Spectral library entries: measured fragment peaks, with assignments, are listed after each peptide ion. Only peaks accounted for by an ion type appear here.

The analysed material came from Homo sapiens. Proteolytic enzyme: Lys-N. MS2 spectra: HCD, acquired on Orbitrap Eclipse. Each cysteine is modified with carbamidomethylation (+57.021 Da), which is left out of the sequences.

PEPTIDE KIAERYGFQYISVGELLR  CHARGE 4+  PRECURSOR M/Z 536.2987
120.081 18 F immonium
136.075 87 Y immonium
175.119 16 y1
187.071 11 int(GE)
291.174 14 b5-NH3++
401.287 14 y3
483.265 11 b8++
486.261 8 b12+++
530.328 9 y4
547.293 54 b9++
581.341 18 b5-NH3
587.350 100 y5
598.371 11 b5
628.825 35 b10++
629.323 39 b10++ iso1
686.412 24 y6
719.874 12 b12-H2O++
769.411 11 b13-H2O++
773.452 76 y7
965.507 9 b8
1093.579 9 b9
Match confidence: 99%